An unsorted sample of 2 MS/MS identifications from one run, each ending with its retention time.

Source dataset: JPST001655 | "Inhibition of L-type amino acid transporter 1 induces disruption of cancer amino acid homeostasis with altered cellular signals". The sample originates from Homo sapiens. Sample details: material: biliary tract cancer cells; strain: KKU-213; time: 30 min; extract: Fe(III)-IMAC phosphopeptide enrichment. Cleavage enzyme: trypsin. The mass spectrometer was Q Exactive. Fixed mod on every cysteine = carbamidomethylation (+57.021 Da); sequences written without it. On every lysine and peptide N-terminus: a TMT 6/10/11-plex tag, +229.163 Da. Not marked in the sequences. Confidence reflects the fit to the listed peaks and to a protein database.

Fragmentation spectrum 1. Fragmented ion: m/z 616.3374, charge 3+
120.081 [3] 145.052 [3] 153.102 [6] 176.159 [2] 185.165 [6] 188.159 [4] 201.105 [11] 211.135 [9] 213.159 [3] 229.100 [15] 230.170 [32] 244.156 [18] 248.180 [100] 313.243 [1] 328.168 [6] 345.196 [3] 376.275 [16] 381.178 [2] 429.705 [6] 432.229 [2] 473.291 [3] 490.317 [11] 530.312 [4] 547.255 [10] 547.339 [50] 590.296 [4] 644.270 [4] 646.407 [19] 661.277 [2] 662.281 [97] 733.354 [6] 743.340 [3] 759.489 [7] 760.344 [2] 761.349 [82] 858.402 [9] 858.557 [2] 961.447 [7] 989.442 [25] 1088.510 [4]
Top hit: DSDDVPMVLVGNK
Match confidence: 0.99
Fragment assignments:
* 376.275 = y1
* 490.317 = y2
* 547.339 = y3
* 646.407 = y4
* 759.489 = y5
* 858.557 = y6
* 345.196 = b1
* 432.229 = b2
* 547.255 = b3
* 662.281 = b4
* 761.349 = b5
* 858.402 = b6
* 989.442 = b7
* 1088.510 = b8
* 473.291 = y2-NH3
* 530.312 = y3-NH3
* 644.270 = b4-H2O
* 743.340 = b5-H2O
* 733.354 = a5
* 961.447 = a7
* 185.165 = internal VL-CO
* 201.105 = internal PM-CO
* 213.159 = internal VL
* 229.100 = internal PM
* 328.168 = internal VPM
* 230.170 = intact tag
RT (min): 74.2

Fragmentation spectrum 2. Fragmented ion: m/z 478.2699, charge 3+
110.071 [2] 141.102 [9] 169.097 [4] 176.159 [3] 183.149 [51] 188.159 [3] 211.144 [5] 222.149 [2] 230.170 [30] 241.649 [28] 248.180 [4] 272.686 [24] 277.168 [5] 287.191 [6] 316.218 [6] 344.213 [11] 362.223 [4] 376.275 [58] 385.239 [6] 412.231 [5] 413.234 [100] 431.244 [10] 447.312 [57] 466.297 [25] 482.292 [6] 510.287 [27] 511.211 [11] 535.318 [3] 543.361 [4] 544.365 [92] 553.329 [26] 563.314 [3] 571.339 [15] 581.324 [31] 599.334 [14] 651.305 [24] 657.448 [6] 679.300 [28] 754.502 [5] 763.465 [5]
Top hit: GGS[Phospho]PAPLPAK
Match confidence: 0.99
Fragment assignments:
* 376.275 = y1
* 447.312 = y2
* 544.365 = y3
* 272.686 = y3++
* 657.448 = y4
* 754.502 = y5
* 287.191 = b1
* 344.213 = b2
* 511.211 = b3
* 679.300 = b5
* 413.234 = b3-H3PO4
* 510.287 = b4-H3PO4
* 581.324 = b5-H3PO4
* 316.218 = a2
* 651.305 = a5
* 141.102 = internal PA-CO
* 169.097 = internal PA
* 183.149 = internal PL-CO
* 211.144 = internal PL
* 230.170 = intact tag
RT (min): 51.5